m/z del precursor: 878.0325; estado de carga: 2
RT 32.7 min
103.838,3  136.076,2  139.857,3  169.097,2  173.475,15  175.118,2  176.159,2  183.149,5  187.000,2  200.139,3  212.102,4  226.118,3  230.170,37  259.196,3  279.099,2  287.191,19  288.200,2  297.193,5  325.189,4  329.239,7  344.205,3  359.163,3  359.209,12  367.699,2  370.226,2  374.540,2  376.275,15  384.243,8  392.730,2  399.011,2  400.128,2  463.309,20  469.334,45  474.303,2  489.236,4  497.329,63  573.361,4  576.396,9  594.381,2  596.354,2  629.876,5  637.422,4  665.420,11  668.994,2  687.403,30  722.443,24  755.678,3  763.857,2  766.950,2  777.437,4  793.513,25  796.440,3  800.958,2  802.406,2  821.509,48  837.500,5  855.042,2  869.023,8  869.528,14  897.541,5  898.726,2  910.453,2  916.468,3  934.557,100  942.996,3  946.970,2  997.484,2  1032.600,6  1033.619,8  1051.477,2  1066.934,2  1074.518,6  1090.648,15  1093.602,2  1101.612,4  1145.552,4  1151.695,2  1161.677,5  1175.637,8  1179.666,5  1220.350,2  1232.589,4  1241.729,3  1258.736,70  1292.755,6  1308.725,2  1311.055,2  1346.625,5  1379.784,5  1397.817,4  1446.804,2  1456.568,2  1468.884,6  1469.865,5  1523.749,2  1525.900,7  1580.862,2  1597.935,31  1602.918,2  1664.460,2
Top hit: [TMT6plex]-GPIPAGVPNFLSK[TMT6plex]
Posterior probability: 99%
Alternative assignments: n/a
Modified residues: a TMT 6/10/11-plex tag on the N-terminus and a TMT 6/10/11-plex tag on K13 | Elemental formula: C77[13C]8H137N17[15N]2O20 | Monoisotopic mass: 1754.0496 Da | Source protein: FAS1 domain-containing protein (CHLRE_09g394200v5, A0A2K3DDA0) | Taxon: Chlamydomonas reinhardtii | Measured neutral mass: 1754.050 Da | Order not fixed by the main ion series: none
Matched peaks:
ion	m/z
y6	934.557
y10	1258.736
b3	497.329
b7	821.509
a3	469.334
cleaved tag	230.170
a7	793.513
b6	722.443
y2	463.309
b1	287.191
y8	1090.648
y1	376.275
prec-NH3++	869.528
b5	665.420
y3	576.396
y7	1033.619
prec-H2O++	869.023
b2	384.243
y12	1468.884
b11	1292.755
b9	1032.600
y10++	629.876
y9	1161.677
b12	1379.784
y5	837.500
b10	1179.666
a5	637.422
PAGV internal	325.189
PN internal	212.102
PAG internal	226.118
a1	259.196
PA internal	169.097
b4	594.381

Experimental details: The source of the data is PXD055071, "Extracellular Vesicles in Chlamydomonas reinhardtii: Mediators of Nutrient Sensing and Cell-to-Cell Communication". The biological material was derived from Chlamydomonas reinhardtii. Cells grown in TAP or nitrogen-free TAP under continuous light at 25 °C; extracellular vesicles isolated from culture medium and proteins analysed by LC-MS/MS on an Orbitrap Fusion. Recorded for this sample: material: extracellular vesicles from culture medium. Proteins were digested with trypsin. Acquired on Orbitrap Fusion with HCD.